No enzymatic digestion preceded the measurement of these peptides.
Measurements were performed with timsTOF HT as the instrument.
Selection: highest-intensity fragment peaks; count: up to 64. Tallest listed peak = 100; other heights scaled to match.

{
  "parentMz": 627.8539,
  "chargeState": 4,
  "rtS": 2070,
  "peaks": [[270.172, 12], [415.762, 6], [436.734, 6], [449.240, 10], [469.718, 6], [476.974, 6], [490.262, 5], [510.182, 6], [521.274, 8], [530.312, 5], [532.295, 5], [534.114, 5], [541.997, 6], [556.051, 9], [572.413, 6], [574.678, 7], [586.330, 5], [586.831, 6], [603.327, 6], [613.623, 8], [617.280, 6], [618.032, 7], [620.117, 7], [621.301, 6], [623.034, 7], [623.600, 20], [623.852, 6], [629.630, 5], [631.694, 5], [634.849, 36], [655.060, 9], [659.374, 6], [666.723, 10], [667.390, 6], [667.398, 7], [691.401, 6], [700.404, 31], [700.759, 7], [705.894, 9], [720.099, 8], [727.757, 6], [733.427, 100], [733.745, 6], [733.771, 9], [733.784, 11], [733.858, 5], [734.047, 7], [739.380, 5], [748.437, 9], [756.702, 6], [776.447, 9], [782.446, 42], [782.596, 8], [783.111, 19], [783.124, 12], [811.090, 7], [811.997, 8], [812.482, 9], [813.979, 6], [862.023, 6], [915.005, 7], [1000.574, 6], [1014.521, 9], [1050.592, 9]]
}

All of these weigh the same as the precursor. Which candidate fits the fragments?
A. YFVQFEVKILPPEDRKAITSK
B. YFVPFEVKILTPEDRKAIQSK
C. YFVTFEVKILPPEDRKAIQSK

C, YFVTFEVKILPPEDRKAIQSK. Ion types: b and y; matched: 4 for A, 6 for B and 11 for C.

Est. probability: 99%
Peak assignments: 733.427 = y(19)+++; 782.446 = y(20)+++; 634.849 = y(11)++; 700.404 = y(18)+++; 623.600 = p-NH3++++; 666.723 = y(17)+++; 1014.521 = b(8)+; 811.997 = y(14)++; 574.678 = y(15)+++; 623.852 = p-NH3++++ iso1; 415.762 = y(7)++; 691.401 = y(12)++; 586.831 = y(10)++ iso1; 586.330 = y(10)++